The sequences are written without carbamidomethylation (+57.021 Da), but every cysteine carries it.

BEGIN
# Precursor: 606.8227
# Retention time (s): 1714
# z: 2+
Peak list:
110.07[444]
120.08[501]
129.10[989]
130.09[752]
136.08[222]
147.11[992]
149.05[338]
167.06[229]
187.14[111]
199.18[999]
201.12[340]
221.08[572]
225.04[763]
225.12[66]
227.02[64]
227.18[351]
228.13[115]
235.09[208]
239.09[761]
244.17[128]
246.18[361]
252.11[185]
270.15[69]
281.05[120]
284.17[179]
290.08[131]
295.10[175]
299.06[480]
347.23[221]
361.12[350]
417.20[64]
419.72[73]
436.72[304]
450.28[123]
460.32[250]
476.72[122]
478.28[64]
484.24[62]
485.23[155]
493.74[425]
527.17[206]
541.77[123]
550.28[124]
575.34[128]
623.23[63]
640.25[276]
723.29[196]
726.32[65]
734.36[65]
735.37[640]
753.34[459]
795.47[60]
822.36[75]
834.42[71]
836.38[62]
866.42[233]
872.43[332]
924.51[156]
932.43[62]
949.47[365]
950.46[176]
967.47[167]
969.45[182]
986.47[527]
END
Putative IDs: {"IINHCDITVK": "99%"}
Calculated monoisotopic mass: 1211.6332 Da; Matched intensity: 60%; Backbone bonds with an ion: 9 of 9; Protein match: Uncharacterized protein (CD630_05890, Q189D4); Observed mass: 1211.631 Da
Labelled peaks: {"147.11": "y_1", "246.18": "y_2", "347.23": "y_3", "460.32": "y_4", "575.34": "y_5", "735.37": "y_6", "872.43": "y_7", "436.72": "y_7 2+", "986.47": "y_8", "493.74": "y_8 2+", "550.28": "y_9 2+", "227.18": "b_2", "478.28": "b_4", "753.34": "b_6", "866.42": "b_7", "967.47": "b_8", "484.24": "b_8 2+", "129.10": "y_1-H2O", "130.09": "y_1-NH3", "969.45": "y_8-NH3", "485.23": "y_8-NH3 2+", "541.77": "y_9-NH3 2+", "949.47": "b_8-H2O", "199.18": "a_2", "450.28": "a_4", "201.12": "int TV", "228.13": "int IN", "252.11": "int NH", "527.17": "int NHCD", "110.07": "immonium H"}

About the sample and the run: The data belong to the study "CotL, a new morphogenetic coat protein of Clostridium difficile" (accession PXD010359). Source organism: Clostridioides difficile 630. Recorded for this sample: strain: 630; material: spores; extract: total spore proteins, urea 8 M. Enzyme: trypsin. Precursors were fragmented using HCD; instrument: Q Exactive HF.